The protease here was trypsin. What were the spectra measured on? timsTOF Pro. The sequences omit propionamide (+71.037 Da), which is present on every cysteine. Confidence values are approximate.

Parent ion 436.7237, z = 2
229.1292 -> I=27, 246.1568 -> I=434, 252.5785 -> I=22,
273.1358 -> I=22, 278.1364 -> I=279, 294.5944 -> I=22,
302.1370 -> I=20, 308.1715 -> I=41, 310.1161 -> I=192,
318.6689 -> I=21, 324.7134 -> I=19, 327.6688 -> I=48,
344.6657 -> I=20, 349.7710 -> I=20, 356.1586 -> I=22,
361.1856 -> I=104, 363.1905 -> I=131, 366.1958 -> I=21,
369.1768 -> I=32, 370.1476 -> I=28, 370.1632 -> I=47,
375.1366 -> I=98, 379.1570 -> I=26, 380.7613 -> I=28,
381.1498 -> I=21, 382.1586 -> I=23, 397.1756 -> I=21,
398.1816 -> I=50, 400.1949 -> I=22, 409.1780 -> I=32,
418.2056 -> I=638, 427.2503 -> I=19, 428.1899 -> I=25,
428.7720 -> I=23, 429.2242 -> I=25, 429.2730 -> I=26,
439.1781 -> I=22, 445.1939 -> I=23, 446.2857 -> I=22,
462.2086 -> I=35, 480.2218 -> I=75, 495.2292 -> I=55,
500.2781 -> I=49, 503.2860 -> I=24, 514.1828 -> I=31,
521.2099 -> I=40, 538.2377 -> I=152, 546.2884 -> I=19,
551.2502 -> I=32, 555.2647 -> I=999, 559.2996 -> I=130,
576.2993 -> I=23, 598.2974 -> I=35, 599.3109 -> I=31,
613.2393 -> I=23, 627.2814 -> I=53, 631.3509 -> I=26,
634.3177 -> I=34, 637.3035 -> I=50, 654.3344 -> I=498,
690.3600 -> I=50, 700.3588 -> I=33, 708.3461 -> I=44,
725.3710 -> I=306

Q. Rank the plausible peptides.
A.
1) FAVHGDAR 99%

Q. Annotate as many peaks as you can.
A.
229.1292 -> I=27 y2-NH3, 246.1568 -> I=434 y2, 252.5785 -> I=22 ?,
273.1358 -> I=22 ?, 278.1364 -> I=279 y5²⁺, 294.5944 -> I=22 ?,
302.1370 -> I=20 ?, 308.1715 -> I=41 int(AVH), 310.1161 -> I=192 int(HGD),
318.6689 -> I=21 y6-H2O²⁺, 324.7134 -> I=19 ?, 327.6688 -> I=48 y6²⁺,
344.6657 -> I=20 ?, 349.7710 -> I=20 ?, 356.1586 -> I=22 ?,
361.1856 -> I=104 y3, 363.1905 -> I=131 y7²⁺, 366.1958 -> I=21 ?,
369.1768 -> I=32 ?, 370.1476 -> I=28 ?, 370.1632 -> I=47 ?,
375.1366 -> I=98 ?, 379.1570 -> I=26 ?, 380.7613 -> I=28 ?,
381.1498 -> I=21 int(HGDA), 382.1586 -> I=23 ?, 397.1756 -> I=21 ?,
398.1816 -> I=50 ?, 400.1949 -> I=22 y4-H2O, 409.1780 -> I=32 ?,
418.2056 -> I=638 y4, 427.2503 -> I=19 ?, 428.1899 -> I=25 ?,
428.7720 -> I=23 ?, 429.2242 -> I=25 ?, 429.2730 -> I=26 ?,
439.1781 -> I=22 ?, 445.1939 -> I=23 ?, 446.2857 -> I=22 ?,
462.2086 -> I=35 ?, 480.2218 -> I=75 ?, 495.2292 -> I=55 ?,
500.2781 -> I=49 ?, 503.2860 -> I=24 ?, 514.1828 -> I=31 ?,
521.2099 -> I=40 ?, 538.2377 -> I=152 y5-NH3, 546.2884 -> I=19 ?,
551.2502 -> I=32 ?, 555.2647 -> I=999 y5, 559.2996 -> I=130 ?,
576.2993 -> I=23 ?, 598.2974 -> I=35 ?, 599.3109 -> I=31 ?,
613.2393 -> I=23 ?, 627.2814 -> I=53 ?, 631.3509 -> I=26 ?,
634.3177 -> I=34 ?, 637.3035 -> I=50 y6-NH3, 654.3344 -> I=498 y6,
690.3600 -> I=50 ?, 700.3588 -> I=33 ?, 708.3461 -> I=44 y7-NH3,
725.3710 -> I=306 y7

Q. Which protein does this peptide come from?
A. Tubulin polymerization-promoting protein (TPPP, O94811), residues 58 to 65.

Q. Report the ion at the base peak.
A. m/z 555.2647 is y5: the last 5 residues (HGDAR), charge 1+.

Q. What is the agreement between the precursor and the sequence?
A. Theoretical m/z = 436.7223, thus error = +3.2 ppm.

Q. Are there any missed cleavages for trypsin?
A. Missed cleavages: none.